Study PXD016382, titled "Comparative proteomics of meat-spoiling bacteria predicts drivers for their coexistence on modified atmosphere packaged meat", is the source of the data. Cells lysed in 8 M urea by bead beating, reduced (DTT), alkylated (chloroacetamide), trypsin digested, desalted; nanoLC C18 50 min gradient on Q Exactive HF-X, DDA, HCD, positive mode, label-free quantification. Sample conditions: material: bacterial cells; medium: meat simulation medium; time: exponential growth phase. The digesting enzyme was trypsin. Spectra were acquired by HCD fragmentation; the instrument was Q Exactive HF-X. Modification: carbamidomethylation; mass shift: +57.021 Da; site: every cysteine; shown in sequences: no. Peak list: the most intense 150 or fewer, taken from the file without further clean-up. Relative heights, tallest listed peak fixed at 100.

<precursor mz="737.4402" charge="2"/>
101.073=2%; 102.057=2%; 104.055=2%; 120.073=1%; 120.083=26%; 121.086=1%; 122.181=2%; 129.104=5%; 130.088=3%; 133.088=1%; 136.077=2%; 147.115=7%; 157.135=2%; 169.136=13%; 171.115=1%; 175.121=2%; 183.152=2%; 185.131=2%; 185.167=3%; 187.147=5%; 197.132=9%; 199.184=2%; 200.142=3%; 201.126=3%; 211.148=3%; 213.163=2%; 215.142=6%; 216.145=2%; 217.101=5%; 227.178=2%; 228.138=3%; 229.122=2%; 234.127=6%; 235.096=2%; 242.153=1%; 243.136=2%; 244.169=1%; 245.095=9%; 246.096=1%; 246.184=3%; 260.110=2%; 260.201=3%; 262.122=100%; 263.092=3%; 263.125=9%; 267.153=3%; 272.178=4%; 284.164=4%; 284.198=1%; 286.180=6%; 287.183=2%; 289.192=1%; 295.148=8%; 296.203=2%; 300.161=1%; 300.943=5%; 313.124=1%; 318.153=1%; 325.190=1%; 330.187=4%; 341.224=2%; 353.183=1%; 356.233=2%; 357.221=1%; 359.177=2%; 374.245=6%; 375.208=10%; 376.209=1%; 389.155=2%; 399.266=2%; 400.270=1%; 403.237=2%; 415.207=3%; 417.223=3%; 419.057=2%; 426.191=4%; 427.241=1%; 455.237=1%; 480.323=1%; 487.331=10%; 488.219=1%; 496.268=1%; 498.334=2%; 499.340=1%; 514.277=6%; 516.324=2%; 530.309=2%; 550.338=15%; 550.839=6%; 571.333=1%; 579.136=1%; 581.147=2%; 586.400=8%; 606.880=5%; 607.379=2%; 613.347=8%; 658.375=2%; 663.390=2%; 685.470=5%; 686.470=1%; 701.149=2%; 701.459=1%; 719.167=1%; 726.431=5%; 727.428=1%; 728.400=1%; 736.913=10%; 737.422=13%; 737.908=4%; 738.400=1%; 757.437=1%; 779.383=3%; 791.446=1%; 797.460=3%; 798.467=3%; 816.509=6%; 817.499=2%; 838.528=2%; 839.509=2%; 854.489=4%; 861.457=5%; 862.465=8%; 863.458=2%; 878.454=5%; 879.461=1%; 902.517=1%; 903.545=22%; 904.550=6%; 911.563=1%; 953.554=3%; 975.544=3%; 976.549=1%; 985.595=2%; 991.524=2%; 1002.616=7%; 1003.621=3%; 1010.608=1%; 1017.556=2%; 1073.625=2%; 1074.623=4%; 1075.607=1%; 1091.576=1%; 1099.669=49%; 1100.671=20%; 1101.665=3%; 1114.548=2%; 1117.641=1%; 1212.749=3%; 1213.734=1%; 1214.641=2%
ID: FNLPVSMVVIQVK
Certainty: 99%
Other possibilities: none found
Chemical formula: C69H116N16O17S; Theoretical neutral mass: 1472.8425 Da; Explained intensity: 65%; Backbone bonds with an ion: 11 of 12; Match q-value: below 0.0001; Precursor neutral mass: 1472.866 Da; Residues whose order the peaks leave open: F1-N2
Assignments:
* 101.073 = imm(Q)
* 104.055 = imm(M)
* 120.083 = imm(F)
* 121.086 = imm(F) isotope
* 129.104 = y1-H2O
* 130.088 = y1-NH3
* 147.115 = y1
* 169.136 = internal-PV-CO
* 183.152 = internal-LP-CO
* 185.167 = internal-VI-CO
* 197.132 = internal-PV
* 200.142 = internal-NL-CO
* 211.148 = internal-LP
* 213.163 = internal-VI
* 228.138 = internal-NL
* 234.127 = a2
* 242.153 = internal-IQ
* 245.095 = b2-NH3
* 246.096 = b2-NH3 isotope
* 246.184 = y2
* 262.122 = b2
* 263.125 = b2 isotope
* 284.164 = internal-PVS
* 318.153 = internal-VSM
* 325.190 = internal-NLP
* 330.187 = internal-MVV
* 341.224 = internal-VIQ
* 356.233 = y3-H2O
* 357.221 = y3-NH3
* 374.245 = y3
* 375.208 = b3
* 376.209 = b3 isotope
* 415.207 = internal-PVSM
* 417.223 = internal-VSMV
* 455.237 = b4-NH3
* 487.331 = y4
* 514.277 = internal-PVSMV
* 550.338 = y10++
* 550.839 = y10++ isotope
* 571.333 = b5
* 586.400 = y5
* 606.880 = y11++
* 607.379 = y11++ isotope
* 613.347 = internal-PVSMVV
* 685.470 = y6
* 686.470 = y6 isotope
* 816.509 = y7
* 903.545 = y8
* 904.550 = y8 isotope
* 985.595 = y9-NH3
* 1002.616 = y9
* 1003.621 = y9 isotope
* 1099.669 = y10
* 1100.671 = y10 isotope
* 1101.665 = y10 2nd isotope
* 1212.749 = y11
Apparently also in the isolation window: TLAIVLPSLM[+15.9949]EIR, charge 2, m/z 736.45; its peaks: y1 175.121, b2 215.142, b3 286.180, b4 399.266, b5 498.334, y7 861.457